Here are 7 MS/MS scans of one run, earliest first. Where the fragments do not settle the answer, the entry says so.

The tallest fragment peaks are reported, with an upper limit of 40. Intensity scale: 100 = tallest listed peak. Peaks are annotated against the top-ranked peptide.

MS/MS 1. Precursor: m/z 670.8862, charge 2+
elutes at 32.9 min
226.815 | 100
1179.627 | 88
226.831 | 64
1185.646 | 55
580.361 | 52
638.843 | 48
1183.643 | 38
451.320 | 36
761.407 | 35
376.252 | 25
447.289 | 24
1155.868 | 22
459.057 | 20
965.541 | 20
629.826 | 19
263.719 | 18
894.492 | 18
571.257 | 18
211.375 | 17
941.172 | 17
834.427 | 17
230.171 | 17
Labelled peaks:
mz,ion
376.252,b1
447.289,b2
451.320,y1
580.361,y2
761.407,b6
894.492,y6
Hits:
1) (tmtpro)-AAGADAEK(tmtpro) (prob. 0.60)

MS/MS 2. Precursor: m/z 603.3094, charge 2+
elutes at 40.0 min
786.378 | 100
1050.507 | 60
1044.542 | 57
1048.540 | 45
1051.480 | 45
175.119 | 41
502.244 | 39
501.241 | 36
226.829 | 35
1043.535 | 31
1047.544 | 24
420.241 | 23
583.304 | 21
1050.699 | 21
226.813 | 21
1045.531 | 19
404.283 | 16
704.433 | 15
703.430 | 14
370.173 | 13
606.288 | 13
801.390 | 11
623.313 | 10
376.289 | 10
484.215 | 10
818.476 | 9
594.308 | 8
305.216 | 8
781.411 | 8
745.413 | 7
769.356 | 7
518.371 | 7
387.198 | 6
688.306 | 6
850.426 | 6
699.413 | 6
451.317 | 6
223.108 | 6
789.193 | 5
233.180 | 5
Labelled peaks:
mz,ion
175.119,y1
305.216,tag ion
420.241,b1
583.304,b2
594.308,precursor-H2O++
606.288,y5-NH3
623.313,y5
769.356,y6-NH3
781.411,b4
786.378,y6
850.426,b5-H2O
Hits:
1) (tmtpro)-DYPTSYR (prob. 0.45)

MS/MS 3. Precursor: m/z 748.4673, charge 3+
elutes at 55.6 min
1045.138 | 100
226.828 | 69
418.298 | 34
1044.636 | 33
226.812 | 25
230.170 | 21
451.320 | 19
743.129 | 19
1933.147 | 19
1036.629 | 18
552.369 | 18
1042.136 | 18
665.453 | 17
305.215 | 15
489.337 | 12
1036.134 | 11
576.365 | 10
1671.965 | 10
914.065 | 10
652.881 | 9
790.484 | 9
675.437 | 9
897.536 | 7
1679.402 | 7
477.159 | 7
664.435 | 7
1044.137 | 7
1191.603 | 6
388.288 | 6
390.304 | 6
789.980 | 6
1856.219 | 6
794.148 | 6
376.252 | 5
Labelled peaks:
mz,ion
305.215,tag ion
390.304,a1
418.298,b1
451.320,y1
489.337,b2
552.369,y2
576.365,b3
665.453,y3
675.437,b4
789.980,b9++
790.484,b9++ isotope
Hits:
1) (tmtpro)-IASVQNTQK(tmtpro)ITK(tmtpro) (prob. 0.95)
Matched intensity: 27%
Residues whose order the peaks leave open: Q5-K9

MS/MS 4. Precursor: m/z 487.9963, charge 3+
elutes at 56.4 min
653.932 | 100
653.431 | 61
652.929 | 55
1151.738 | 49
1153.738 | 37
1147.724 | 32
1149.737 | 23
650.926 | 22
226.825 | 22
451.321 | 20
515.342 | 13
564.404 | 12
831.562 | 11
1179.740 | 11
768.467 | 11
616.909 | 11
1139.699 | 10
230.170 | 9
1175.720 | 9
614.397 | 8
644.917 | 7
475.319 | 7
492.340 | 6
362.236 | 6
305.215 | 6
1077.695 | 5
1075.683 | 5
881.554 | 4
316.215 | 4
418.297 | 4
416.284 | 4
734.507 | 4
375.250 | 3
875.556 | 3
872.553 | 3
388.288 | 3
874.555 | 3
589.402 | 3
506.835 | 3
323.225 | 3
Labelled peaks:
mz,ion
305.215,tag ion
316.215,b3++
362.236,b1
416.284,y5++
451.321,y1
475.319,b2
564.404,y2
614.397,b3-NH3
734.507,y4
768.467,b5-NH3
831.562,y5
881.554,b6-NH3
Hits:
1) (tmtpro)-GLRPGLLK(tmtpro) (prob. 0.85)
Matched intensity: 16%
Residues whose order the peaks leave open: G5-L6

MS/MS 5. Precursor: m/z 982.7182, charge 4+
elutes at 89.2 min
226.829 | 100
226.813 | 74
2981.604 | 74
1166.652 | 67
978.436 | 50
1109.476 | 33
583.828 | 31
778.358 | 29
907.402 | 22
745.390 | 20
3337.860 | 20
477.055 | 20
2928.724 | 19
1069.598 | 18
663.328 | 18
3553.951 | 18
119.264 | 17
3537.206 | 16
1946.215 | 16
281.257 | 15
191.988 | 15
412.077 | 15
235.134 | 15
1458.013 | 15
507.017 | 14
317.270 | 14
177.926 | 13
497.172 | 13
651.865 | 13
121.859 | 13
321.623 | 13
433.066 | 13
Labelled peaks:
mz,ion
583.828,y12++
663.328,b4
778.358,b5
907.402,b6
978.436,b7
1069.598,y11
1109.476,b8
1166.652,y12
Hits:
1) (tmtpro)-DAGDDEAMFYDEDYVTALEHGLPPTAGLGIGIDR (prob. 0.60)

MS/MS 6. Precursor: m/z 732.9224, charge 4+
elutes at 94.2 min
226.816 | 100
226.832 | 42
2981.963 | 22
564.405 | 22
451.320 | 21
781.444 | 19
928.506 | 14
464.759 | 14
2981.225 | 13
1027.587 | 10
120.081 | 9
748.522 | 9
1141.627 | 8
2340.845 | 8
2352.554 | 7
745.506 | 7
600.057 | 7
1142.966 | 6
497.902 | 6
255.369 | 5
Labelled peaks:
mz,ion
120.081,F immonium
451.320,y1
564.405,y2
748.522,y4
781.444,b4
928.506,b5
1027.587,b6
1141.627,b7
Hits:
1) (tmtpro)-VVYDFVNVIQGDATLNQALIK(tmtpro) (prob. 0.90)
Matched intensity: 32%
Residues whose order the peaks leave open: V1-D4, V8-Q17, A18-L19

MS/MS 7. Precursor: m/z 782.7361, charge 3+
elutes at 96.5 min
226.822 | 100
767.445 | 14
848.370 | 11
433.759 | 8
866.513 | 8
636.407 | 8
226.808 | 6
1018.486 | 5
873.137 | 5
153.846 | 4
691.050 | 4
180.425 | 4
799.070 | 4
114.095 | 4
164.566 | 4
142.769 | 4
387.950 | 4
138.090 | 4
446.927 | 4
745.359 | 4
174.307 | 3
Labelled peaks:
mz,ion
636.407,b3
767.445,b4
848.370,y8
866.513,b5
1018.486,y10
Hits:
1) (tmtpro)-AFIMVLDSFGIGATEDAER (prob. 0.90)
Matched intensity: 21%
Residues whose order the peaks leave open: A1-I3, L6-F9, G10-I11, G12-R19

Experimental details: Protein cleavage by trypsin. The mass spectrometer used for acquisition was Orbitrap Fusion Lumos.